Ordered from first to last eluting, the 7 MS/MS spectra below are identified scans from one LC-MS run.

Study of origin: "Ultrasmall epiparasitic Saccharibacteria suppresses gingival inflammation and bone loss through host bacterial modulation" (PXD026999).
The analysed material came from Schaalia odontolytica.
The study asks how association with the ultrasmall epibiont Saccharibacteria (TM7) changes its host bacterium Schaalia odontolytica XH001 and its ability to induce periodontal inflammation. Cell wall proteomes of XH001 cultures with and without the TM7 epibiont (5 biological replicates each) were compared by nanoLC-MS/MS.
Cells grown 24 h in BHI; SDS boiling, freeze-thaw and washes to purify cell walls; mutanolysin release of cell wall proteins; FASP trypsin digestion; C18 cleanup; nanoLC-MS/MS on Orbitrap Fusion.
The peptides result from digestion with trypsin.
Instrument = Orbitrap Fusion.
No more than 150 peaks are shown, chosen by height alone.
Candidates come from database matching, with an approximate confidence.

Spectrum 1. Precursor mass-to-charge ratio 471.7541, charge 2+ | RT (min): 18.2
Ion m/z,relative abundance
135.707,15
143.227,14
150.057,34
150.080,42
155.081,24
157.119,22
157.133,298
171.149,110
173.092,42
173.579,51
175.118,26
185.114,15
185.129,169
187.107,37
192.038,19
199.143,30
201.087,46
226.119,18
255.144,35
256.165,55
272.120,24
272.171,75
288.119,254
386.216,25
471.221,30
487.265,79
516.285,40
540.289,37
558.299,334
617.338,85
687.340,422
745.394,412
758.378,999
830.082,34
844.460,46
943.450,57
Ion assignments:
| m/z | ion |
|---|---|
| 155.081 | internal AT-H2O |
| 157.133 | a_2 |
| 173.092 | internal AT |
| 175.118 | y_1 |
| 185.129 | b_2 |
| 201.087 | internal AE |
| 255.144 | y_2-NH3 |
| 256.165 | b_3 |
| 272.171 | y_2 |
| 386.216 | y_3 |
| 487.265 | y_4 |
| 540.289 | y_5-H2O |
| 558.299 | y_5 |
| 687.340 | y_6 |
| 758.378 | y_7 |
Candidates, best first: {"ALAEATNPR": "99%"}
Elemental formula: C39H67N13O14 | Calculated monoisotopic mass: 941.4930 Da

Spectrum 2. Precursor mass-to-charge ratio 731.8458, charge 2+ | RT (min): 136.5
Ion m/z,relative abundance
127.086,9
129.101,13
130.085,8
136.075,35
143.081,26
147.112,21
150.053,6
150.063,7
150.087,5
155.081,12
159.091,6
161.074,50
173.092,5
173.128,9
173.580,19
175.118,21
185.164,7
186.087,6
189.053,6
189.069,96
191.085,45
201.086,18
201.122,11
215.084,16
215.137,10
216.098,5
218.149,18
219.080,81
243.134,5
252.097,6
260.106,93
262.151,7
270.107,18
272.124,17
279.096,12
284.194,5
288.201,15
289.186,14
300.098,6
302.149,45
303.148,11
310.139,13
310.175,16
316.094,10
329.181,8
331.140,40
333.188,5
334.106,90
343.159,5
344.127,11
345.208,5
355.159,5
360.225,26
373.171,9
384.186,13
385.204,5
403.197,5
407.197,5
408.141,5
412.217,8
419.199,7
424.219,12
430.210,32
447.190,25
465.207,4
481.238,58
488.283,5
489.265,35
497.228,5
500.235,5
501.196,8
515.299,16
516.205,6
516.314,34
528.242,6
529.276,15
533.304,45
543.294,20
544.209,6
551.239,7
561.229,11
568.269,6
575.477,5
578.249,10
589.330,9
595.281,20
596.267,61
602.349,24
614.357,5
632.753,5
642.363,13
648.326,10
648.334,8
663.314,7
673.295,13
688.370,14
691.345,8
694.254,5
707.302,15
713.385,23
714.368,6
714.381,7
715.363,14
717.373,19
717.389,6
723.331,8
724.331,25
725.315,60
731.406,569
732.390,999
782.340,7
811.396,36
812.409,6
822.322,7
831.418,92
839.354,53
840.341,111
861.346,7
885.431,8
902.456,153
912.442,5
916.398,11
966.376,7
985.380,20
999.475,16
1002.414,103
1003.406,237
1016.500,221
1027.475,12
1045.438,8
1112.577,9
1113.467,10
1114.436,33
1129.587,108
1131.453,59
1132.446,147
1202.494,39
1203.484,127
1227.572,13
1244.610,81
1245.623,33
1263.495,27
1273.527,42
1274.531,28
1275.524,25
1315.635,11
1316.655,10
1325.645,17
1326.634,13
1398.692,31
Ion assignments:
| m/z | ion |
|---|---|
| 129.101 | y_1-H2O |
| 130.085 | y_1-NH3 |
| 147.112 | y_1 |
| 155.081 | b_2-CH4SO |
| 191.085 | a_2 |
| 201.122 | y_2-NH3 |
| 218.149 | y_2 |
| 219.080 | b_2 |
| 270.107 | b_3-CH4SO |
| 272.124 | internal EAA |
| 289.186 | y_3 |
| 316.094 | b_3-H2O |
| 334.106 | b_3 |
| 343.159 | internal DLN |
| 360.225 | y_4 |
| 447.190 | b_4 |
| 489.265 | y_5 |
| 500.235 | y_10-NH3(2+) |
| 544.209 | b_5-NH3 |
| 561.229 | b_5 |
| 568.269 | b_6-CH4SO |
| 602.349 | y_6 |
| 717.373 | y_7 |
| 723.331 | parent-NH3(2+) |
| 831.418 | y_8 |
| 861.346 | b_8 |
| 885.431 | y_9-NH3 |
| 902.456 | y_9 |
| 999.475 | y_10-NH3 |
| 1016.500 | y_10 |
| 1129.587 | y_11 |
| 1227.572 | y_12-NH3 |
| 1244.610 | y_12 |
| 1245.623 | y_12 13C |
| 1315.635 | y_13 |
Candidates, best first: {"M(+15.99)ADLNANDIEAAAK": "99%"}
Elemental formula: C59H99N17O24S | Calculated monoisotopic mass: 1461.6770 Da | Source protein: Large ribosomal subunit protein uL11 (rplK, A0A0V8S069) | Species: Schaalia odontolytica

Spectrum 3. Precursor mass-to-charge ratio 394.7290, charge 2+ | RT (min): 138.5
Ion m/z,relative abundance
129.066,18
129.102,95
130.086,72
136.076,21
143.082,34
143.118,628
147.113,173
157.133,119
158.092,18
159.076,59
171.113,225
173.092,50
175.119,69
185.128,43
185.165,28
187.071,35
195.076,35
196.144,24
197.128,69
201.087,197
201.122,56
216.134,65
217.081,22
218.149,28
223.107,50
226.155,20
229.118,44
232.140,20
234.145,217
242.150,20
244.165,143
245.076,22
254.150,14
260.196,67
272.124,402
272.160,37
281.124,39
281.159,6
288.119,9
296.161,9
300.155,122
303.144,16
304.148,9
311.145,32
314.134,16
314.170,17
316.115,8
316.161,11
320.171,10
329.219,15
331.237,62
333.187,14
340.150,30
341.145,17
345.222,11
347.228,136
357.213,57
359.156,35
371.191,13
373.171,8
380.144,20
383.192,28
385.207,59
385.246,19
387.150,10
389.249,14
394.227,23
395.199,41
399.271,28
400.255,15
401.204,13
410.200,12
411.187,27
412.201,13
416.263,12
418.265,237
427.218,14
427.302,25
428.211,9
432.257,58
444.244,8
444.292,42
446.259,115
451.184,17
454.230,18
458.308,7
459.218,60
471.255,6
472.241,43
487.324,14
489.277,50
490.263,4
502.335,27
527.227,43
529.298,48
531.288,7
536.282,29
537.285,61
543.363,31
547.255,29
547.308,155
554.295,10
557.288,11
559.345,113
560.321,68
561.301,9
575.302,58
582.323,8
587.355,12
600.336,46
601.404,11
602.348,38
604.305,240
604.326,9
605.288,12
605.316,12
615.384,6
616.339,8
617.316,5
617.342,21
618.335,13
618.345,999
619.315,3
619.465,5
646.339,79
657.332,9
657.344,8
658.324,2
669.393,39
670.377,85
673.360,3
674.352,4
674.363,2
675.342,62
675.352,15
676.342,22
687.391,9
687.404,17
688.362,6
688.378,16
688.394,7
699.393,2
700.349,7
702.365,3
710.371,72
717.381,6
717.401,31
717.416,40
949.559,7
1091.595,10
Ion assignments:
| m/z | ion |
|---|---|
| 129.102 | y_1-H2O |
| 130.086 | y_1-NH3 |
| 143.118 | a_2 |
| 147.113 | y_1 |
| 157.133 | internal AL-CO |
| 171.113 | b_2 |
| 173.092 | internal AE-CO |
| 185.128 | internal AL |
| 201.087 | internal AE |
| 201.122 | y_4-NH3(2+) |
| 216.134 | y_2-H2O |
| 234.145 | y_2 |
| 242.150 | b_3 |
| 254.150 | internal ALS-H2O |
| 272.124 | internal AEA |
| 272.160 | internal ALS |
| 296.161 | internal EAL-H2O |
| 300.155 | internal VAE |
| 314.170 | internal EAL |
| 329.219 | y_3-H2O |
| 347.228 | y_3 |
| 371.191 | b_4 |
| 385.207 | internal AEAL |
| 400.255 | y_4-H2O |
| 401.204 | internal EALS |
| 418.265 | y_4 |
| 529.298 | y_5-H2O |
| 547.308 | y_5 |
| 600.336 | y_6-H2O |
| 618.345 | y_6 |
| 717.416 | y_7 |
Candidates, best first: {"AVAEALSK": "99%"}
Elemental formula: C34H61N9O12 | Calculated monoisotopic mass: 787.4440 Da | Source protein: Phosphoglycerate kinase (pgk, A0A0V8RR38) | Species: Schaalia odontolytica

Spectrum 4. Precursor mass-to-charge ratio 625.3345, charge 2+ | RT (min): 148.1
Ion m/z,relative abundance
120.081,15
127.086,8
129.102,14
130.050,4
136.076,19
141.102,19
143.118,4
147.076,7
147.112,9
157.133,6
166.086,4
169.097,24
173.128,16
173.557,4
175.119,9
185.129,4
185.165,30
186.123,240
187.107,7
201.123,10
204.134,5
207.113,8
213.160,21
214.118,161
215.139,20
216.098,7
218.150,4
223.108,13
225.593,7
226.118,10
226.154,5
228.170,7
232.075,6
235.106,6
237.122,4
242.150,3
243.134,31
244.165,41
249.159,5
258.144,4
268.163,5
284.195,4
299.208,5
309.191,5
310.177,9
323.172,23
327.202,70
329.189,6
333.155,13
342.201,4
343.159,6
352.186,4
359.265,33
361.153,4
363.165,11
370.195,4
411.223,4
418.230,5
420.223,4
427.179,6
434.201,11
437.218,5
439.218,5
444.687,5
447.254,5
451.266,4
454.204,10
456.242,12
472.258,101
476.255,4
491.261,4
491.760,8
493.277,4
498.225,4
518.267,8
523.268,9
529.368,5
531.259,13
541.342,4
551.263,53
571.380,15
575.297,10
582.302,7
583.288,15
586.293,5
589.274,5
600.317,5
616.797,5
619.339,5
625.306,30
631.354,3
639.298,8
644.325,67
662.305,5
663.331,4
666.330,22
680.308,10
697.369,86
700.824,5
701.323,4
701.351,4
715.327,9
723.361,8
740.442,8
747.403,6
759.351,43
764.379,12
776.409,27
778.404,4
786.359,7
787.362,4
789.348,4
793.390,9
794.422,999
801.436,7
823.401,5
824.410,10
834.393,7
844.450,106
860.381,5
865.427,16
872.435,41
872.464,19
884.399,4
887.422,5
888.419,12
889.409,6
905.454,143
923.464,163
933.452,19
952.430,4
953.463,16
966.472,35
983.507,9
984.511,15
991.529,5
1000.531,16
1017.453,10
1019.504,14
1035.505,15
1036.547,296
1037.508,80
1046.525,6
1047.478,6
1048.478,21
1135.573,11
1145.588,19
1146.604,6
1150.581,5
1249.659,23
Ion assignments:
| m/z | ion |
|---|---|
| 129.102 | y_1-H2O |
| 147.112 | y_1 |
| 185.165 | a_2 |
| 186.123 | y_2-H2O |
| 187.107 | y_2-NH3 |
| 204.134 | y_2 |
| 213.160 | b_2 |
| 284.195 | b_3 |
| 447.254 | y_4 |
| 663.331 | y_6 |
| 764.379 | y_7 |
| 865.427 | y_8 |
| 966.472 | y_9 |
| 1019.504 | y_10-H2O |
| 1037.508 | y_10 |
| 1046.525 | b_10 |
| 1249.659 | parent |
Candidates, best first: {"VIATTTTDKDGK": "90%"}
Elemental formula: C52H92N14O21 | Calculated monoisotopic mass: 1248.6561 Da

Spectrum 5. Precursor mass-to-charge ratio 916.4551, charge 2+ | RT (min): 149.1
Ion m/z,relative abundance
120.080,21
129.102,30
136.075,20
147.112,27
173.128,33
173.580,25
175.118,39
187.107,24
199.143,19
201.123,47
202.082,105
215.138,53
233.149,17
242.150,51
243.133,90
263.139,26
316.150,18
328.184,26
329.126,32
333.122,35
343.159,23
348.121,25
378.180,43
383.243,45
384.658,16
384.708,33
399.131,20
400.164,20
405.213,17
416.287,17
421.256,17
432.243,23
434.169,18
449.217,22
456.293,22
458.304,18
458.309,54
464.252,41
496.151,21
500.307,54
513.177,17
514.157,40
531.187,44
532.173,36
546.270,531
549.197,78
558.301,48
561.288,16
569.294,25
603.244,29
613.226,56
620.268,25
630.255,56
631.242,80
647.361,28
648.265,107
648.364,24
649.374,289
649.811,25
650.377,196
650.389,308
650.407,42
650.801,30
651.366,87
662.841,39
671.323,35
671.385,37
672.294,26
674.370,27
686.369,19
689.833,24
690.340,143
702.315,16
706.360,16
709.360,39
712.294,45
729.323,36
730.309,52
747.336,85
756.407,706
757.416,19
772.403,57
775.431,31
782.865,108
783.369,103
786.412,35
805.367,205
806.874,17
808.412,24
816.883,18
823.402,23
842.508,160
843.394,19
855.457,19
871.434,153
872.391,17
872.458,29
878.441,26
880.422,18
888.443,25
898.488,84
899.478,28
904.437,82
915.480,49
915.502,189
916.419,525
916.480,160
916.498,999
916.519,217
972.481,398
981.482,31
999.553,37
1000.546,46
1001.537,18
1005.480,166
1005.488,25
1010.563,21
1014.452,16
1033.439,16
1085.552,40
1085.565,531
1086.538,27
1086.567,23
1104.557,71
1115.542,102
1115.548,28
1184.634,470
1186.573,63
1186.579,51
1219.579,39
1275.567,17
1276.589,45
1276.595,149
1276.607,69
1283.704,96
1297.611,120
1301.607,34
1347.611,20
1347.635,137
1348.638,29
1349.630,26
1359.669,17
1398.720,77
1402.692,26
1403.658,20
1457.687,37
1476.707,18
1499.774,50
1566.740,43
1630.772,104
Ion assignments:
| m/z | ion |
|---|---|
| 129.102 | y_1-H2O |
| 147.112 | y_1 |
| 199.143 | internal VV |
| 201.123 | y_2-NH3 |
| 202.082 | b_2 |
| 215.138 | internal IT |
| 316.150 | internal TDV |
| 329.126 | internal PAC(+57.02) |
| 333.122 | b_3 |
| 348.121 | internal MTD |
| 378.180 | y_3 |
| 400.164 | internal PAC(+57.02)A |
| 434.169 | b_4 |
| 449.217 | y_4 |
| 531.187 | b_5-H2O |
| 532.173 | b_5-NH3 |
| 546.270 | y_5 |
| 549.197 | b_5 |
| 620.268 | a_6 |
| 630.255 | b_6-H2O |
| 631.242 | b_6-NH3 |
| 648.265 | b_6 |
| 729.323 | b_7-H2O |
| 730.309 | b_7-NH3 |
| 747.336 | b_7 |
| 756.407 | y_7 |
| 757.416 | y_7 13C |
| 843.394 | b_8-NH3 |
| 871.434 | y_8 |
| 972.481 | y_9 |
| 1085.565 | y_10 |
| 1086.567 | y_10 13C |
| 1184.634 | y_11 |
| 1283.704 | y_12 |
| 1398.720 | y_13 |
| 1499.774 | y_14 |
Candidates, best first: {"SNMTDVVITDPLPAC(+57.02)AK": "90%"}
Elemental formula: C77H130N20O27S2 | Calculated monoisotopic mass: 1830.8856 Da

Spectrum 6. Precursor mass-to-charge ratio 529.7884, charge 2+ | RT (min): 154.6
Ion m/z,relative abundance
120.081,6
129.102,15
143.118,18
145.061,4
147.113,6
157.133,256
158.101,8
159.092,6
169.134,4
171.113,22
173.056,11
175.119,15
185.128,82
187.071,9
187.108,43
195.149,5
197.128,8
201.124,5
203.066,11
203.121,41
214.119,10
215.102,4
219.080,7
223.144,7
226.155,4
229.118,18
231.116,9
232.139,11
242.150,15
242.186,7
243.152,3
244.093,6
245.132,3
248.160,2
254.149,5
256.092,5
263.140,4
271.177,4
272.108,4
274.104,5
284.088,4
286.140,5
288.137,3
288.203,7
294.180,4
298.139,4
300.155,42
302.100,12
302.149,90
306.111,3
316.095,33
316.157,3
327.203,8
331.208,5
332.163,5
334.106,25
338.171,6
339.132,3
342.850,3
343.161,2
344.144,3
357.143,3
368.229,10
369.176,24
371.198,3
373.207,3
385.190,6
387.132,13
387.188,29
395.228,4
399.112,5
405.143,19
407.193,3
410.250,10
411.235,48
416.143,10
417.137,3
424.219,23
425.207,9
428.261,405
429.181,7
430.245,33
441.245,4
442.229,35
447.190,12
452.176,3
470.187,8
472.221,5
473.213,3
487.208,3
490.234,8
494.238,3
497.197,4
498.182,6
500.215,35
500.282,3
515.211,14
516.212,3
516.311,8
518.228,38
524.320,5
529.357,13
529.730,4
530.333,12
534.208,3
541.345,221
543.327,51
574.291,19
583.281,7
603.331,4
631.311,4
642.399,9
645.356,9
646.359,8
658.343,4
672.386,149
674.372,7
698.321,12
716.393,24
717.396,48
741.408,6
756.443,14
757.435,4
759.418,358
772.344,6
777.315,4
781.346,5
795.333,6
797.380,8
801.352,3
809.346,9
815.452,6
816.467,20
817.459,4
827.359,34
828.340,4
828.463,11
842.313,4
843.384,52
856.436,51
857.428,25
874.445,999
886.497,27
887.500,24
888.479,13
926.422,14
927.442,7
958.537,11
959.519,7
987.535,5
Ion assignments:
| m/z | ion |
|---|---|
| 157.133 | a_2 |
| 169.134 | internal PV-CO |
| 175.119 | y_1 |
| 185.128 | b_2 |
| 197.128 | internal PV |
| 201.124 | internal ID-CO |
| 203.066 | internal DS |
| 219.080 | internal SM |
| 229.118 | internal ID |
| 232.139 | y_2 |
| 245.132 | internal MI |
| 254.149 | internal PVG |
| 271.177 | y_5(2+) |
| 300.155 | b_3 |
| 316.095 | internal DSM-H2O |
| 331.208 | y_3 |
| 332.163 | internal SMI |
| 334.106 | internal DSM |
| 369.176 | b_4-H2O |
| 387.188 | b_4 |
| 410.250 | y_4-H2O |
| 411.235 | y_4-NH3 |
| 428.261 | y_4 |
| 447.190 | internal IDSM |
| 490.234 | a_5 |
| 500.215 | b_5-H2O |
| 518.228 | b_5 |
| 524.320 | y_5-NH3 |
| 541.345 | y_5 |
| 631.311 | b_6 |
| 672.386 | y_6 |
| 741.408 | y_7-H2O |
| 759.418 | y_7 |
| 856.436 | y_8-H2O |
| 874.445 | y_8 |
| 987.535 | y_9 |
Candidates, best first: {"AIDSMIPVGR": "99%"}
Elemental formula: C45H79N13O14S | Calculated monoisotopic mass: 1057.5590 Da | Source protein: ATP synthase subunit alpha (atpA, A0A2I1I0R3) | Species: Schaalia odontolytica

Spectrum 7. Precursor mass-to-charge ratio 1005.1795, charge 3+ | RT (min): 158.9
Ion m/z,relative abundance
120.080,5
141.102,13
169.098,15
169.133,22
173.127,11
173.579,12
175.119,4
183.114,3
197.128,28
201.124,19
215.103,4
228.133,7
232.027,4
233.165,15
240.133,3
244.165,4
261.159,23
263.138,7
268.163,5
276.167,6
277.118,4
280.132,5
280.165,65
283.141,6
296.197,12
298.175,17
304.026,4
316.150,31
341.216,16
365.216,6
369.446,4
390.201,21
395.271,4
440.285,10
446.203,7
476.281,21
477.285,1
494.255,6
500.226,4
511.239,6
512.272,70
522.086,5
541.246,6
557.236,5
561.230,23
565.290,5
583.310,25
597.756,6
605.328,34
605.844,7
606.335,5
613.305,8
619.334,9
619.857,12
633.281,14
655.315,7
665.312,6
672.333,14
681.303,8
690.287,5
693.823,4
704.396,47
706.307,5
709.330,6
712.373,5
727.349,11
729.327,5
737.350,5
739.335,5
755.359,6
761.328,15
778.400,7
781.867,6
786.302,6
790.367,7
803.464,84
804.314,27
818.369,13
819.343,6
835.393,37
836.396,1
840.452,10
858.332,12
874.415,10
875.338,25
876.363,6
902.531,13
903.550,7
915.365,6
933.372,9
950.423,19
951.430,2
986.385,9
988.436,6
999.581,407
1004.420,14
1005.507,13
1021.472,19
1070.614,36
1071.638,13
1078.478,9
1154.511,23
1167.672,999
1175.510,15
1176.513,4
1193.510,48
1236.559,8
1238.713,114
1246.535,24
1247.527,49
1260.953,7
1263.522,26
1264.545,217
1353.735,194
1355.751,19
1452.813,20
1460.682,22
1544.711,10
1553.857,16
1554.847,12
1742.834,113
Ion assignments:
| m/z | ion |
|---|---|
| 120.080 | imm(F) |
| 141.102 | internal PA-CO |
| 169.098 | internal PA |
| 169.133 | internal PV-CO |
| 173.127 | internal VT-CO |
| 175.119 | y_1 |
| 183.114 | internal VT-H2O |
| 197.128 | internal PV |
| 201.124 | internal VT |
| 215.103 | internal VD |
| 233.165 | a_2 |
| 240.133 | internal APA |
| 261.159 | b_2 |
| 268.163 | internal APV |
| 276.167 | y_2 |
| 277.118 | internal FE |
| 280.165 | internal PVT-H2O |
| 283.141 | internal PAN |
| 296.197 | internal PVV |
| 298.175 | internal PVT |
| 316.150 | internal TVD |
| 365.216 | internal PAPV |
| 390.201 | b_3 |
| 446.203 | internal PANY |
| 476.281 | y_4 |
| 477.285 | y_4 13C |
| 512.272 | internal PVTVD |
| 561.230 | internal PANYD |
| 583.310 | internal PVTVDA |
| 605.328 | y_5 |
| 606.335 | y_5 13C |
| 619.857 | y_12(2+) |
| 655.315 | b_6-NH3 |
| 672.333 | b_6 |
| 704.396 | y_6 |
| 803.464 | y_7 |
| 818.369 | b_7-NH3 |
| 835.393 | b_7 |
| 836.396 | b_7 13C |
| 902.531 | y_8 |
| 950.423 | b_8 |
| 951.430 | b_8 13C |
| 999.581 | y_9 |
| 1021.472 | b_9 |
| 1070.614 | y_10 |
| 1078.478 | b_10 |
| 1167.672 | y_11 |
| 1175.510 | b_11-H2O |
| 1176.513 | b_11-H2O 13C |
| 1193.510 | b_11 |
| 1236.559 | a_12 |
| 1238.713 | y_12 |
| 1246.535 | b_12-H2O |
| 1247.527 | b_12-NH3 |
| 1264.545 | b_12 |
| 1353.735 | y_13 |
| 1452.813 | y_14 |
| 1460.682 | b_14 |
| 1544.711 | b_15-NH3 |
| 1553.857 | y_15 |
| 1554.847 | y_15 13C |
Candidates, best first: {"LFEPANYDAGDAPVTVDAPAPVVVETVTR": "99%"}
Elemental formula: C135H209N33O45 | Calculated monoisotopic mass: 3012.5080 Da